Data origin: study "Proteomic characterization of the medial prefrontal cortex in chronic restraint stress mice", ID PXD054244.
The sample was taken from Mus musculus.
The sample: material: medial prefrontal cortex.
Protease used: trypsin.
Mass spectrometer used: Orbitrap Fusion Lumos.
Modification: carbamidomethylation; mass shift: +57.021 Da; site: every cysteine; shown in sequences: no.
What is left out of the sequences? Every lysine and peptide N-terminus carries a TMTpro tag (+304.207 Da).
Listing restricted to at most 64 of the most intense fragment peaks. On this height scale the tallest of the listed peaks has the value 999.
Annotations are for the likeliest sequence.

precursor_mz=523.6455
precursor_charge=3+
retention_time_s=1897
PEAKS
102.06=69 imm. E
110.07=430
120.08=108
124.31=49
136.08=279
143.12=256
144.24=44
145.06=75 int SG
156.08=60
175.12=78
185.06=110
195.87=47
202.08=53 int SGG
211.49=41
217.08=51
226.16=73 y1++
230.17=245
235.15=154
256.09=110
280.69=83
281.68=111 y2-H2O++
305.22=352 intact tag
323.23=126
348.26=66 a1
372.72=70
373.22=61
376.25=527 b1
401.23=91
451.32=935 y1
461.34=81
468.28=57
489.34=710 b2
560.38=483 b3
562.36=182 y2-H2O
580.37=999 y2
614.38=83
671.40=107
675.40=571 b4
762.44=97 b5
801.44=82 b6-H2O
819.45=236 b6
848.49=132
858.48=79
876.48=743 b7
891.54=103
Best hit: ALADSGGIEK
Probability correct: 99%
Close rivals: none in contention
Mods: only the fixed ones
Calculated mass: 1567.9067 Da
Error: +5.1 ppm
Intensity explained: 67%
Backbone bonds with an ion: 9 of 9
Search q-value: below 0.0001
Protein: Plakophilin-4 (Pkp4, Q68FH0)
Position in protein: 954-963
Taxon: Mus musculus
Precursor neutral mass: 1567.915 Da